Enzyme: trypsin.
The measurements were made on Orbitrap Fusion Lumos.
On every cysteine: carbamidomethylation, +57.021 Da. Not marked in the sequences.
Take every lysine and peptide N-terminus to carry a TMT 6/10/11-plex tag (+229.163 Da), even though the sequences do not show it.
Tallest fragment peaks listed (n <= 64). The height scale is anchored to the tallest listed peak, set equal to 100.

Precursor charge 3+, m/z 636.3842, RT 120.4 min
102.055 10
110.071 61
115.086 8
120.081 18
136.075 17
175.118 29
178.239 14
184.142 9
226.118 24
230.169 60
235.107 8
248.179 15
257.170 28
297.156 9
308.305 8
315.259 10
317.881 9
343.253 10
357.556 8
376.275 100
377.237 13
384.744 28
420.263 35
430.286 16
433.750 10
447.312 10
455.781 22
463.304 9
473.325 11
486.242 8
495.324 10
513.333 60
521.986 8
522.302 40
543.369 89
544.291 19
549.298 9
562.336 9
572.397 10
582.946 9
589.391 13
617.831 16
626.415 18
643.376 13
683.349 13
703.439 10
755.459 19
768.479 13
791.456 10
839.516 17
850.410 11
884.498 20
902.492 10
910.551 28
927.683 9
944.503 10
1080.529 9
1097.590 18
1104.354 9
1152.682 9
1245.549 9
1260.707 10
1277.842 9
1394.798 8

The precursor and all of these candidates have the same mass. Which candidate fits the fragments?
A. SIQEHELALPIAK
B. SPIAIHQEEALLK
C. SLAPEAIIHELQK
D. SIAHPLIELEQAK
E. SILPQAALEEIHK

E fits best. In terms of matched b and y ions, the counts are 3 for A, 2 for B, 2 for C, 3 for D and 13 for E.

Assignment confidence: firm, 99%
Ions assigned: 102.055 (imm E), 110.071 (imm H), 226.118 (int PQ), 230.169 (cleaved tag), 257.170 (y2++), 297.156 (int PQA), 376.275 (y1+), 430.286 (b2+), 433.750 (y5-H2O++), 495.324 (y2-H2O+), 513.333 (y2+), 543.369 (b3+), 626.415 (y3+), 755.459 (y4+), 768.479 (b5+), 839.516 (b6+), 884.498 (y5+), 910.551 (b7+), 1152.682 (b9+), 1394.798 (b11+)
Probable second peptide in the scan: FVLQDGAHHMVDSNEISFIR (4+), giving 175.118 (y1+), 522.302 (y4+), 589.391 (b3+), 1080.529 (y9+), 1097.590 (b8+)